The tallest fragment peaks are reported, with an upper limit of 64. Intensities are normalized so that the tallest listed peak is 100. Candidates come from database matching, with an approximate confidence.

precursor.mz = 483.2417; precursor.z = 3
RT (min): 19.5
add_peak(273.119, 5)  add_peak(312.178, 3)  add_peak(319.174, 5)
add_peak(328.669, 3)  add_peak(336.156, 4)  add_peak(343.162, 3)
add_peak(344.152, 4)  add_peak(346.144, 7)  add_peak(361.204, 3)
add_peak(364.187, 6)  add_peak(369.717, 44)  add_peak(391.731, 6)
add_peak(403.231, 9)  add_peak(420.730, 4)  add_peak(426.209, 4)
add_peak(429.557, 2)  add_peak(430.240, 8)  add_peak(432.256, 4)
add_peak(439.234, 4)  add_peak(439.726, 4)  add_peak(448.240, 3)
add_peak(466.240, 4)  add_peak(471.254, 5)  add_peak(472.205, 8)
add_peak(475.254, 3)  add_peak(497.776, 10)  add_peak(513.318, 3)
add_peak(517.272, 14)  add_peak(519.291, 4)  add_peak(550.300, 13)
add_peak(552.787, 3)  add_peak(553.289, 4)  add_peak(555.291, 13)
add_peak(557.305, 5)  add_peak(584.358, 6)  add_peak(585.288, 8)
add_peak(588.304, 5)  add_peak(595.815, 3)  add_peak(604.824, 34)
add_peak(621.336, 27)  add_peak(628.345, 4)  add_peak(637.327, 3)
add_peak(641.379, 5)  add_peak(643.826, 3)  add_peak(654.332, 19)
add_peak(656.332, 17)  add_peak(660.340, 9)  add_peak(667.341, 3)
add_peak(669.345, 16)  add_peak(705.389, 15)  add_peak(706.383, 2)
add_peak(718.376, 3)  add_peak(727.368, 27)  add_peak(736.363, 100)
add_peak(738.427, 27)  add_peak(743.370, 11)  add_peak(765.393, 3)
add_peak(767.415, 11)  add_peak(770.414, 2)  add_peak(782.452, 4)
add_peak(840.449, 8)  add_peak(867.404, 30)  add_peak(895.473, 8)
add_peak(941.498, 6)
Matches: {"SGQAYTIAALC(cam)HR": "confident"}
Precursor error: -0.4 ppm; Intensity explained: 18%; Cleavages seen: 9 of 12; Protein match: Uncharacterized protein (MXAN_7136, Q1CWH4); Taxon: Myxococcus xanthus
Explained peaks: y2 +HR 312.178, y3 +C(cam) 472.205, y4 +L 585.288, y5 +A 656.332, y5++ 328.669, y6 +A 727.368, y6++ 364.187, y7 +I 840.449, y7++ 420.730, y8 +T 941.498, y8++ 471.254, y9++ +Y 552.787, y10++ +A 588.304, b3 +SGQ 273.119, y11-NH3++ 643.826, y9++ iso1 553.289
Another precursor seems to contribute: VMDAFVER/2 at m/z 483.74, with b3 346.144, y3 403.231, y4 550.300, y5 621.336, y6 736.363, y7 867.404

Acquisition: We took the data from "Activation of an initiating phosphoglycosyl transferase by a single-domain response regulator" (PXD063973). Sampled organism(s): Myxococcus xanthus DK 1622. Experimental condition: strain: DK1622 background; material: cells. Enzyme: trypsin. The mass spectrometer used was Orbitrap Exploris 480, with HCD as the fragmentation method.